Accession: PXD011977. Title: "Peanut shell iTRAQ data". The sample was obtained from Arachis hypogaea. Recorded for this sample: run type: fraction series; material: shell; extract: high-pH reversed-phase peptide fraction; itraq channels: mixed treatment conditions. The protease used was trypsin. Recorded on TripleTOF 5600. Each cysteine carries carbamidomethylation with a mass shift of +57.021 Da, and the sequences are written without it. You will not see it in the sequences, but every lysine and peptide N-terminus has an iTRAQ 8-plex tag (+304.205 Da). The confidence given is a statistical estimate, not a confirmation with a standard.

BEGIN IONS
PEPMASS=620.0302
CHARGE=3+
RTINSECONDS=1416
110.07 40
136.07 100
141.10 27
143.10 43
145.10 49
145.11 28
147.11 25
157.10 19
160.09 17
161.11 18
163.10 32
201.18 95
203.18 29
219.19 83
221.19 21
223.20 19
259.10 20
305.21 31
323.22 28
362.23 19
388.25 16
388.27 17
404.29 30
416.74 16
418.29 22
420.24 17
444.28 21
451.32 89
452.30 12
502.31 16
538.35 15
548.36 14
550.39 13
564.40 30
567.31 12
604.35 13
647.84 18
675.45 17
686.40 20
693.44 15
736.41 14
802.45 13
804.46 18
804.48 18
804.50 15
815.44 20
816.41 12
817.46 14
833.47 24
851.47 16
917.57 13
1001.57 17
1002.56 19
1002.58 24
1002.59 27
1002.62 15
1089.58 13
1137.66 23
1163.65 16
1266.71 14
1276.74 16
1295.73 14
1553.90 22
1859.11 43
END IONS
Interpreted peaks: 451.32 [y1], 564.40 [y2], 693.44 [y3], 416.74 [b4²⁺], 1002.58 [b6], 647.84 [b8²⁺], 420.24 [y4-NH3²⁺], 1137.66 [y7-H2O], 686.40 [b3-NH3], 815.44 [b4-NH3], 675.45 [a3], 136.07 [Imm-Y], 305.21 [tag ion]
Candidate sequences:
1. RLEELGYELK, very strong, 99%
Elemental formula: C70[13C]14H140N20[15N]2O24; Theoretical neutral mass: 1857.0821 Da; Error: -7.2 ppm; Intensity explained: 26%; Backbone bonds with an ion: 5 of 9; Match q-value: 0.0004; Observed mass: 1857.069 Da; Order not shown by the fragments: R1-E4, L5-G6